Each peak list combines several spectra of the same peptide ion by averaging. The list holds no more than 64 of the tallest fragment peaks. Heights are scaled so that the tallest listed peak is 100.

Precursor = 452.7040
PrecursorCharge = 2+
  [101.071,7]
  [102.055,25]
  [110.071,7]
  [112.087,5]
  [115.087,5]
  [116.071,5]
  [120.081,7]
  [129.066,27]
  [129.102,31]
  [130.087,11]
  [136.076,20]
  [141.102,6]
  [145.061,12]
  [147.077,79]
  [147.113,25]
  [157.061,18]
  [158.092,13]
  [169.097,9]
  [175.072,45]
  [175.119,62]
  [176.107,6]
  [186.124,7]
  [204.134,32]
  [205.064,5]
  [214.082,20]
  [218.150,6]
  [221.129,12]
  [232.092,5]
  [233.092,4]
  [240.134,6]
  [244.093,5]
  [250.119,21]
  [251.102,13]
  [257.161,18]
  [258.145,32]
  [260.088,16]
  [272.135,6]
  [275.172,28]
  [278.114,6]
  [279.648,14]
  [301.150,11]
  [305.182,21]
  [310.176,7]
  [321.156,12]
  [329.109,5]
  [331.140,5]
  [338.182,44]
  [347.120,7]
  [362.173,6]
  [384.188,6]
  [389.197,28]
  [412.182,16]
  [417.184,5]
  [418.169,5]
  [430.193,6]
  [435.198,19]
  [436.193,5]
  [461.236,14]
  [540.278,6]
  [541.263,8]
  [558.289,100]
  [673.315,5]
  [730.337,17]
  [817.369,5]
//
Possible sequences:
1. SSGDPADQK | very strong, 99%
Elemental formula: C35H57N11O17
Calculated mass: 903.3934 Da
Explained intensity: 54%
Protein: Protein ElaB (elaB, P0AEH5)
Protein positions: 27-35
Protein's organism: Escherichia coli
What each peak is:
m/z 101.071: immonium Q
m/z 129.102: y1-H2O
m/z 130.087: y1-NH3
m/z 141.102: int(PA-CO)
m/z 145.061: int(SG)
m/z 147.077: a2
m/z 147.113: y1
m/z 157.061: b2-H2O
m/z 169.097: int(PA)
m/z 175.072: b2
m/z 214.082: b3-H2O
m/z 232.092: b3
m/z 244.093: int(DQ)
m/z 257.161: y2-H2O
m/z 258.145: y2-NH3
m/z 260.088: int(SGD)
m/z 275.172: y2
m/z 279.648: y5++
m/z 329.109: b4-H2O
m/z 347.120: b4
m/z 412.182: int(PADQ)
m/z 461.236: y4
m/z 540.278: y5-H2O
m/z 541.263: y5-NH3
m/z 558.289: y5
m/z 673.315: y6
m/z 730.337: y7
m/z 817.369: y8

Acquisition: The sample was obtained from Escherichia coli. Spectra were acquired by HCD fragmentation.